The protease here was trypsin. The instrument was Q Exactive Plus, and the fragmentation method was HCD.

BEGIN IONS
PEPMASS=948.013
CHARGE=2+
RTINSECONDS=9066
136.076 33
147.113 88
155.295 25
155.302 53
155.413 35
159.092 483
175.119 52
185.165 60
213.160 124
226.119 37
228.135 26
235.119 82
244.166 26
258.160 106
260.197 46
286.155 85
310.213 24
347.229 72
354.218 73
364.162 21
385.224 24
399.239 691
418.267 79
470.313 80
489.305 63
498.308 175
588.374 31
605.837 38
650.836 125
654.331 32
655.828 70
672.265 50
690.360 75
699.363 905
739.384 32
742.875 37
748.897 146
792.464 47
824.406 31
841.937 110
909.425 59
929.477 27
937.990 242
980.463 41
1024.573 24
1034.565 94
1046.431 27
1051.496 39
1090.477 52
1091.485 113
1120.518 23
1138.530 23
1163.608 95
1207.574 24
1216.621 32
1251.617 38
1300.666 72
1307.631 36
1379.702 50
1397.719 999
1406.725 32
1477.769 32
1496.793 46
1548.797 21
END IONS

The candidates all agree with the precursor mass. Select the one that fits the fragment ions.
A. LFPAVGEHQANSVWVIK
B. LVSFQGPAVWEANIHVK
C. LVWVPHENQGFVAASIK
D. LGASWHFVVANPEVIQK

Select C (LVWVPHENQGFVAASIK). The matched b and y ions number 3 for A, 3 for B, 24 for C and 1 for D.

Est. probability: 99%
Explained peaks:
- y1, 147.113
- imm W, 159.092
- a2, 185.165
- b2, 213.160
- int. PH, 235.119
- int. VW-28, 258.160
- y2, 260.197
- int. VW, 286.155
- y3, 347.229
- int. PHE, 364.162
- int. VWV, 385.224
- b3, 399.239
- y4, 418.267
- a4, 470.313
- y5, 489.305
- b4, 498.308
- y6, 588.374
- y12^2+, 650.836
- b11^2+, 654.331
- y13-18^2+, 690.360
- y13^2+, 699.363
- b13^2+, 739.384
- y14^2+, 748.897
- y8, 792.464
- y15^2+, 841.937
- y10, 1034.565
- y11, 1163.608
- y12, 1300.666
- y13-18, 1379.702
- y13, 1397.719
- b12, 1406.725
- b13, 1477.769
- y14, 1496.793
- b14, 1548.797